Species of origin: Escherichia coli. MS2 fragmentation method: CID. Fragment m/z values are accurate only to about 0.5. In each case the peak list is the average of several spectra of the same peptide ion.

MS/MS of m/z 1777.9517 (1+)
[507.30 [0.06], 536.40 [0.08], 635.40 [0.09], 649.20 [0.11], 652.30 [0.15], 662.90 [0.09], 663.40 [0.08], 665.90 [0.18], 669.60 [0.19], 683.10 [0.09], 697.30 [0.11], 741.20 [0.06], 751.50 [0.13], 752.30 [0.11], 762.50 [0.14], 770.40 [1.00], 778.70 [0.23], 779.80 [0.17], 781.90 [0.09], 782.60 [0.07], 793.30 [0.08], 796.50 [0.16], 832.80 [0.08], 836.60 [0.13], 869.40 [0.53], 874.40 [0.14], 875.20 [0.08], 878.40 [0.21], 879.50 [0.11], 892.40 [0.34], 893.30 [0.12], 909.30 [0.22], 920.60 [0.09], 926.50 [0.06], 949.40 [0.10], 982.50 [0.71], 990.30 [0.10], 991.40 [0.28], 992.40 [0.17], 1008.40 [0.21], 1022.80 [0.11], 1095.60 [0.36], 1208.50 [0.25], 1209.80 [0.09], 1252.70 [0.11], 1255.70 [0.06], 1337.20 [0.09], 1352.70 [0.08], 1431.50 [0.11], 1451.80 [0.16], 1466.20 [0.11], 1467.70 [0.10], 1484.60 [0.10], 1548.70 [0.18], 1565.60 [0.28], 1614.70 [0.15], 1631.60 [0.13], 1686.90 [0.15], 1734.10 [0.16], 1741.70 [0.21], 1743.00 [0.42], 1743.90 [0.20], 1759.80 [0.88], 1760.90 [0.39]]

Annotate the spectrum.
  652.30 y6-17
  770.40 y7
  796.50 b7
  869.40 y8
  982.50 y9
  1095.60 y10
  1208.50 y11
  1451.80 y13
  1484.60 b14
  1565.60 y14
  1759.80 parent-18

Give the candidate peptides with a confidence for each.
VLNNEIILVTC[Carbamidomethyl]GSAFK
Estimated probability: 99%

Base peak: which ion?
The peak at m/z 770.40 is y7: the last 7 residues (TCGSAFK), charge 1+.

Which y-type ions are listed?
y7, y8, y9, y10, y11, y13 and y14.

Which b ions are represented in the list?
b7 and b14.